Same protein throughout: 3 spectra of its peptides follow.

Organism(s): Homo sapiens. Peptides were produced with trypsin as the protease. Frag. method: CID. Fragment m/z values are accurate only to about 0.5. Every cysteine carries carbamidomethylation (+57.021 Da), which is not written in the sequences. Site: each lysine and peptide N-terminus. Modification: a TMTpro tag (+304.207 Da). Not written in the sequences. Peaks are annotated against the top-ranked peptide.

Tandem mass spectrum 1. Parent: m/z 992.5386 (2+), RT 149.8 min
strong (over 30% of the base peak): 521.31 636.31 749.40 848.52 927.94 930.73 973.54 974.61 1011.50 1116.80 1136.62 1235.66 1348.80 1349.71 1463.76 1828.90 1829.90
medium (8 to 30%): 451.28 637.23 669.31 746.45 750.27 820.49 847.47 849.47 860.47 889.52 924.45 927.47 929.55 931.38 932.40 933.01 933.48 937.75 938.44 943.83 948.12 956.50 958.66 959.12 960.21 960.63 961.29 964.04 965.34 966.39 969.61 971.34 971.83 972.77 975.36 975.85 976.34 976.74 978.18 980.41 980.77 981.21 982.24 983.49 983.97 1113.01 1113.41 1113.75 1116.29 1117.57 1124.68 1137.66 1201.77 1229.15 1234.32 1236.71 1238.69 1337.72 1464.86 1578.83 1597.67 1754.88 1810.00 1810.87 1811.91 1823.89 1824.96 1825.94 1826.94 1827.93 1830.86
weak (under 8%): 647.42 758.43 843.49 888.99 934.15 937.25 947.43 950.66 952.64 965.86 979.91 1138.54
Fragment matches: y11 at 1348.80 | y9 at 1136.62 | b5 at 848.52 | b3 at 636.31 | y12 at 1463.76 | y8 at 973.54 | y11 isotope at 1349.71 | b4 at 749.40 | y10 at 1235.66 | b6 at 1011.50 | b2 at 521.31 | b7 at 1124.68 | y9 isotope at 1137.66 | y7 at 860.47 | y12 isotope at 1464.86 | y13 at 1578.83 | b9 at 1337.72 | y10 isotope at 1236.71 | b8 at 1238.69 | b5 isotope at 849.47 | y8-NH3 at 956.50 | b4 isotope at 750.27 | y6 at 746.45 | b13 at 1810.00 | b3 isotope at 637.23 | b11 at 1597.67 | b13 isotope at 1810.87 | a5 at 820.49 | y7-NH3 at 843.49 | y5 at 647.42
Sequences that fit:
#1 TDDLVYLNVMELVR [high]

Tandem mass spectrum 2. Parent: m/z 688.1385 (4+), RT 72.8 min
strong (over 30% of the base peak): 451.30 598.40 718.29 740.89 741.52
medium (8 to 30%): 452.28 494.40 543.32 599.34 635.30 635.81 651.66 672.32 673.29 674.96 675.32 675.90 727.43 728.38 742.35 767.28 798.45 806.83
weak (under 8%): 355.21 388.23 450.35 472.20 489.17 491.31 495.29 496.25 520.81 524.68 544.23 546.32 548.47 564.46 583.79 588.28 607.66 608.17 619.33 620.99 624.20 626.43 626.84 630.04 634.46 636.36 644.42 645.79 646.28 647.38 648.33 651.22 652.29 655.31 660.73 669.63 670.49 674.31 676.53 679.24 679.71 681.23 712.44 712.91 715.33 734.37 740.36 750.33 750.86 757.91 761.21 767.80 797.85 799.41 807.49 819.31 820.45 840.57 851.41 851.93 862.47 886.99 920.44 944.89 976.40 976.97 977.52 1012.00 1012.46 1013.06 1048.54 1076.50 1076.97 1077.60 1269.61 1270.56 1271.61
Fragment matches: b8++ at 740.89 | y1 at 451.30 | y2 at 598.40 | y3 at 727.43 | y8++ at 635.30 | y4 at 798.45 | y1 isotope at 452.28 | y2 isotope at 599.34 | y3 isotope at 728.38 | b3 at 647.38 | y8 at 1269.61 | y4 isotope at 799.41 | y8 isotope at 1270.56 | b2 at 546.32 | b4 at 734.37 | b7 at 1048.54 | b5 at 862.47
Sequences that fit:
#1 QLTSQDAKPTCLAEFK [high]

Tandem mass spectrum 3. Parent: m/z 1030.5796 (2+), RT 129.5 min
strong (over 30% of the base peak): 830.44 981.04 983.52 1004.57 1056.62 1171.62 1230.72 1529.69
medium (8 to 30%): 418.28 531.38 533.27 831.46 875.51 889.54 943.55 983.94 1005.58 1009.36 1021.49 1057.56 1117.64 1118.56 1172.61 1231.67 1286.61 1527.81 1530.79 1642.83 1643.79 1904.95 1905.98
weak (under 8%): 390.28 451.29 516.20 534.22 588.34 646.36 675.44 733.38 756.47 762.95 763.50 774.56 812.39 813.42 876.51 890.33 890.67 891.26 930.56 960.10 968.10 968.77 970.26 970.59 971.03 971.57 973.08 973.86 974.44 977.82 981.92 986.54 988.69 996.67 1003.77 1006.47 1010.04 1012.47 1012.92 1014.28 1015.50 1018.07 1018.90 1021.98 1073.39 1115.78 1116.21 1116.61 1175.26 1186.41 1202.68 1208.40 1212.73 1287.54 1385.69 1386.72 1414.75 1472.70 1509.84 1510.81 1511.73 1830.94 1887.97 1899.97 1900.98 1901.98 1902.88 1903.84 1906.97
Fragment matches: y8 at 830.44 | b9 at 1230.72 | y10 at 1056.62 | b7 at 1004.57 | y11 at 1171.62 | y15 at 1529.69 | b8 at 1117.64 | b6 at 889.54 | y16 at 1642.83 | y5 at 533.27 | y8 isotope at 831.46 | b9 isotope at 1231.67 | b2 at 531.38 | b1 at 418.28 | y9 at 943.55 | y10 isotope at 1057.56 | y12 at 1286.61 | y15 isotope at 1530.79 | y16 isotope at 1643.79 | b7 isotope at 1005.58 | b8 isotope at 1118.56 | y11 isotope at 1172.61 | b12 at 1527.81 | precursor-H2O++ at 1021.49 | y13 at 1385.69 | b12-H2O at 1509.84 | y14 at 1472.70 | b5 at 774.56 | a1 at 390.28 | y12 isotope at 1287.54 | b4 at 675.44 | b5-H2O at 756.47 | b3 at 588.34 | b9-H2O at 1212.73 | y6 at 646.36 | y8-H2O at 812.39 | y13 isotope at 1386.72 | y15-H2O at 1511.73 | b7-H2O at 986.54 | b12-H2O isotope at 1510.81 | b11 at 1414.75 | y5 isotope at 534.22 | y7 at 733.38 | y5-NH3 at 516.20
Sequences that fit:
#1 LIGSVDDLLPSLPSSSR [high]

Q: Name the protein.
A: Protein-tyrosine kinase 2-beta (PTK2B, Q14289).

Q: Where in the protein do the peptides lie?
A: QLTSQDAKPTCLAEFK (288-303), TDDLVYLNVMELVR (876-889), LIGSVDDLLPSLPSSSR (920-936).

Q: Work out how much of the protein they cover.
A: 47 of 1009 residues (5%).